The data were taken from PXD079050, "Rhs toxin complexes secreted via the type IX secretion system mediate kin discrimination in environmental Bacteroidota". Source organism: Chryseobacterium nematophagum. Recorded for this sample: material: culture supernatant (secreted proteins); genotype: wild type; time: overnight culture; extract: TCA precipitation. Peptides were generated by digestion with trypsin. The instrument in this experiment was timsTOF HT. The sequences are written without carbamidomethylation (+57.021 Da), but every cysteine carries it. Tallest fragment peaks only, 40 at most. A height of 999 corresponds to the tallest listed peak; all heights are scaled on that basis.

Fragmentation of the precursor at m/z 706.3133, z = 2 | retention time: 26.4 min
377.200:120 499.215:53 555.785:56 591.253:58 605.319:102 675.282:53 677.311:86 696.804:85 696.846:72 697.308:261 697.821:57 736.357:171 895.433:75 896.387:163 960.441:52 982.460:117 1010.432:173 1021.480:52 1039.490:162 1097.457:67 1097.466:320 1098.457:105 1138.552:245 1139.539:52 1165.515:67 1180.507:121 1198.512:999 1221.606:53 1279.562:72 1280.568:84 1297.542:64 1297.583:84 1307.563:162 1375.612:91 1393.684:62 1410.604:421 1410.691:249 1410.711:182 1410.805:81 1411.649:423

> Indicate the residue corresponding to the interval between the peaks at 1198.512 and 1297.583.
The gap is 99.071, which matches valine (V), residue mass 99.068.

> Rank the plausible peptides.
NVTSNCMDITEK
Confidence: 0.99
Also possible: nothing close

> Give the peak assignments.
1198.512: y10
697.308: parent-H2O^2
1010.432: y8
736.357: y6
896.387: y7
1180.507: y10-H2O
377.200: y3
605.319: y5
1280.568: y11-NH3
1297.583: y11
1279.562: y11-H2O
1097.457: y9
591.253: y10-NH3^2
499.215: b5-NH3

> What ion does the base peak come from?
Identity of m/z 1198.512: y10 - the last 10 residues (TSNCMDITEK), charge 1+.